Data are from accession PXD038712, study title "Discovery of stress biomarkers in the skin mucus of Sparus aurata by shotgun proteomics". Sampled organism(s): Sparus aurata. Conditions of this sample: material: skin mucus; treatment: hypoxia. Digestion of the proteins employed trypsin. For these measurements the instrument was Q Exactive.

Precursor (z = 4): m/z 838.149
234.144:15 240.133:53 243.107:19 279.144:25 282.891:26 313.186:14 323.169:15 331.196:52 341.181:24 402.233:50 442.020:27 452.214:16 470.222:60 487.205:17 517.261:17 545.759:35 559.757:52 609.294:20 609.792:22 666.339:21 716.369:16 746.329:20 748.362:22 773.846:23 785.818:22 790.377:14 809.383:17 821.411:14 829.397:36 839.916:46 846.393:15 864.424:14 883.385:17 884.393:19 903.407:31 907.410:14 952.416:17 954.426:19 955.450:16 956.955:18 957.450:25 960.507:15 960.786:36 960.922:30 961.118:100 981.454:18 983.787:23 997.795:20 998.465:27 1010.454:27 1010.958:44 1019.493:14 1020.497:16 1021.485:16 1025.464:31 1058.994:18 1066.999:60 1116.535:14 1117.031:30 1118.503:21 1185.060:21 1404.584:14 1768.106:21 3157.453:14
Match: [Gln->pyro-Glu]-QKTEPVDEAHVLVDSTAAANHQAAHNDDAPSK
Assignment confidence: very high
Modifications: cyclisation to pyroglutamate on the N-terminus | Elemental formula: C140H217N43O53 | From protein: Kinectin 1 (KTN1, A0A671USX8) | Position in protein: 278-309 | Protein's organism: Sparus aurata | Observed mass: 3348.567 Da | Order not fixed by the main ion series: Q1-K2, P5-V6, D7-A9, S15-A17, A18-Q22, N26-D27, S31-K32
Peaks accounted for: y2 234.144, b2 240.133, a3 313.186, b3-H2O 323.169, y3 331.196, b3 341.181, y4 402.233, b4-H2O 452.214, b4 470.222, y5 517.261, b10^2 559.757, b11^2 609.294, b11^2 isotope 609.792, b6 666.339, y7 746.329, y15^2 773.846, y23^3 790.377, y8 883.385, y8 isotope 884.393, y18^2 903.407, y19-NH3^2 952.416, y9 954.426, y28^3 960.786, y19^2 960.922, y28^3 isotope 961.118, b9 981.454, y20^2 1010.454, y20^2 isotope 1010.958, b20-H2O^2 1021.485, y10 1025.464, y21^2 1066.999, y22^2 1116.535, y22^2 isotope 1117.031, b10 1118.503, y23^2 1185.060